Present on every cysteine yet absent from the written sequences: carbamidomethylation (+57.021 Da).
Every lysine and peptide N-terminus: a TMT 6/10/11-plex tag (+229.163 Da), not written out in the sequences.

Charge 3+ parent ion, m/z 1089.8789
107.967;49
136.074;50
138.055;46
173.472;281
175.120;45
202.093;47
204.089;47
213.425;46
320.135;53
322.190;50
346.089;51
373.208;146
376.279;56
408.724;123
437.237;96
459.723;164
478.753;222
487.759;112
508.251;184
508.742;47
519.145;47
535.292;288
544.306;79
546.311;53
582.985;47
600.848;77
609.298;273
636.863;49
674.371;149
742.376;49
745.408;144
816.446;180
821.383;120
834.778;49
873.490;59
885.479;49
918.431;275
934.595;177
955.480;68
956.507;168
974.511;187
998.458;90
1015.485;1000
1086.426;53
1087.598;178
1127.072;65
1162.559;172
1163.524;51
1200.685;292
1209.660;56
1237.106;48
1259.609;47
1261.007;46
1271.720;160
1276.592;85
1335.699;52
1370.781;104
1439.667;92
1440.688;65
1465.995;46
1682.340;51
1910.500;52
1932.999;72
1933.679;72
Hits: {"GTSAQAAGTLLAVDDDLYNFPPPDGTEFR": 0.90}
Formula: C142[13C]4H220N35[15N]O49
Error: +6.6 ppm
Source protein: Uncharacterized protein (CHLRE_14g616700v5, A0A2K3CXM6)
Location: 879-907
Neutral mass: 3266.615 Da
Order not fixed by the main ion series: G1-T2, S3-A4, G8-T9, D14-L17, P23-D24, G25-E27
Explained peaks: y1 = 175.12; y2 = 322.19; y5 = 609.30; y7 = 821.38; y8 = 918.43; y8^2+ = 459.72; y9 = 1015.49; y9^2+ = 508.25; y10 = 1162.56; y11 = 1276.59; y12 = 1439.67; y27^2+ = 1440.69; b4 = 546.31; b5 = 674.37; b6 = 745.41; b7 = 816.45; b9 = 974.51; b10 = 1087.60; b11 = 1200.69; b12 = 1271.72; b13 = 1370.78; y9-NH3 = 998.46; b9-H2O = 956.51; internal DDD = 346.09; immonium Y = 136.07

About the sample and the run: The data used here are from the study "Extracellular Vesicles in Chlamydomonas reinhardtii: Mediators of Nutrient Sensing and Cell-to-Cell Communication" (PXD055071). Sample from Chlamydomonas reinhardtii. Experimental condition: material: extracellular vesicles from culture medium. Digestion enzyme: trypsin. Note that the data were acquired on Orbitrap Fusion with HCD fragmentation.